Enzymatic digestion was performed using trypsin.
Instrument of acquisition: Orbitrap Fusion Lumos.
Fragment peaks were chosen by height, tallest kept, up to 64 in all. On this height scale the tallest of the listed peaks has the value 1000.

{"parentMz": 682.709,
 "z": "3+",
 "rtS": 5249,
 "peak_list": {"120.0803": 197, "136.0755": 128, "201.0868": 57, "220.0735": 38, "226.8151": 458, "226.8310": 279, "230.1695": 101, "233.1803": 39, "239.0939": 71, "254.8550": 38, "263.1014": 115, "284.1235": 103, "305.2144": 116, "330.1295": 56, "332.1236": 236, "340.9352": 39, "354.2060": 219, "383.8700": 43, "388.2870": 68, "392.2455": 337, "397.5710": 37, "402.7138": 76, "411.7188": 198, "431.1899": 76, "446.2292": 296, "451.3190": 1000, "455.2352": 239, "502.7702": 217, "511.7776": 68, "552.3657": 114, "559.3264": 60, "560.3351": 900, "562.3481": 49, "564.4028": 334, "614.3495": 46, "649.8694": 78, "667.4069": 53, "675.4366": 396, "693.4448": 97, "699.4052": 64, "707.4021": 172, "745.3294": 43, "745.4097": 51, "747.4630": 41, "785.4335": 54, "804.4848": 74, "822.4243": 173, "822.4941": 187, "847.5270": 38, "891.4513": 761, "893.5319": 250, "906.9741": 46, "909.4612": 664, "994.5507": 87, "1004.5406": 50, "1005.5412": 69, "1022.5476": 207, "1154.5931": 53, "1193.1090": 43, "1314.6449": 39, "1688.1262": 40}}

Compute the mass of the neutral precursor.
By the relation M = (m/z − 1.00728) × 3, M is 2045.105 Da.

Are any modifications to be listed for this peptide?
Yes. Reportable: a TMTpro tag on the N-terminus, formylation on T11 and a TMTpro tag on K13.

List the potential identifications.
  (tmtpro)-SPAFDSIMAET(fo)LK(tmtpro) | 90%

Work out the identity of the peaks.
120.0803 [F immonium], 201.0868 [int. AE], 263.1014 [int. FD], 305.2144 [whole tag], 330.1295 [int. AET(fo)], 392.2455 [b1], 431.1899 [int. PAFD], 451.3190 [y1], 560.3351 [b3], 564.4028 [y2], 675.4366 [y3-H2O], 693.4448 [y3], 707.4021 [b4], 822.4243 [b5], 822.4941 [y4], 891.4513 [b6-H2O], 893.5319 [y5], 909.4612 [b6], 994.5507 [a7], 1004.5406 [b7-H2O], 1022.5476 [b7]

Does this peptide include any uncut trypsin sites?
None were missed.

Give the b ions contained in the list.
b1, b3, b4, b5, b6 and b7.

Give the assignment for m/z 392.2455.
The ion at m/z 392.2455 is b1, corresponding to the first residue (S), charge 1+.

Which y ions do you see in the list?
y1, y2, y3, y4 and y5.